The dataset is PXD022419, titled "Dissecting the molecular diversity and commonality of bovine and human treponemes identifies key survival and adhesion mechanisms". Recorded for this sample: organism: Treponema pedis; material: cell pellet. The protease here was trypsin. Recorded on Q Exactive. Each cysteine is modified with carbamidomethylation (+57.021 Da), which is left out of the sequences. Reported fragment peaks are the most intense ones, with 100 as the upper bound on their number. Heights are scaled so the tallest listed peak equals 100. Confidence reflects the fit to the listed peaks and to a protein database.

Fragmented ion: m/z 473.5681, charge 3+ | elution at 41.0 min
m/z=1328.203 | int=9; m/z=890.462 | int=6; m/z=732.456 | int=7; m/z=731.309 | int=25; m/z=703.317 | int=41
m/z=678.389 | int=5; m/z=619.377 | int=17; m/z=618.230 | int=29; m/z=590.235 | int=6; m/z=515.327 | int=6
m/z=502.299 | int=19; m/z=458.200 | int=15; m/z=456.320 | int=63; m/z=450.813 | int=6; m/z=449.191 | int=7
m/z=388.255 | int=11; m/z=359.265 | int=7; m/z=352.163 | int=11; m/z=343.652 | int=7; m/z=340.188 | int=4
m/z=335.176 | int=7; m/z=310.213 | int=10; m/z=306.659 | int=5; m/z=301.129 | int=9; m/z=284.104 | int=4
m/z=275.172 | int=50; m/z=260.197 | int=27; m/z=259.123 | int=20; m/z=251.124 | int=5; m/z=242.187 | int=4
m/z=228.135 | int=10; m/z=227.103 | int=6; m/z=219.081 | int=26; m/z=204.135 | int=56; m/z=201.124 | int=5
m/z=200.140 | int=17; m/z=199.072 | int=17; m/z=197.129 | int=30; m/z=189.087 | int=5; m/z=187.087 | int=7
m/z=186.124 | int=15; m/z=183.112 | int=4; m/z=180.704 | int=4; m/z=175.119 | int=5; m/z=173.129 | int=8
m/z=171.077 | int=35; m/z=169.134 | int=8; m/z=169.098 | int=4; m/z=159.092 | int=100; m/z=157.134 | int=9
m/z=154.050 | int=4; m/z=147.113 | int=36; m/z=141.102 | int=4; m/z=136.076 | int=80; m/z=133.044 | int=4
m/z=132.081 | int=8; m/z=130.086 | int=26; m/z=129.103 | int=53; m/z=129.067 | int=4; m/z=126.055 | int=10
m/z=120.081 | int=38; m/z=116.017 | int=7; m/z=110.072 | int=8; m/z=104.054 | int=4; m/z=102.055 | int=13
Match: GERDCLWNIAGK
Certainty: secure
Modifications: only the fixed ones
Chemical formula: C60H95N19O19S
Intensity explained: 45%
Backbone bonds with an ion: 8 of 11
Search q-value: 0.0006
Protein match: Treponemal membrane protein (TPE_0312, S5ZXV9)
Location: 178-189
Neutral mass: 1417.682 Da
Order not shown by the fragments: G1-D4
Annotated peaks: {"y1": 147.113, "y2": 204.135, "y3": 275.172, "y4": 388.255, "y5": 502.299, "b4": 458.200, "b5": 618.230, "b6": 731.309, "y1-H2O": 129.103, "y1-NH3": 130.086, "y2-H2O": 186.124, "a5": 590.235, "a6": 703.317, "E immonium": 102.055, "C(cam) immonium": 133.044, "W immonium": 159.092}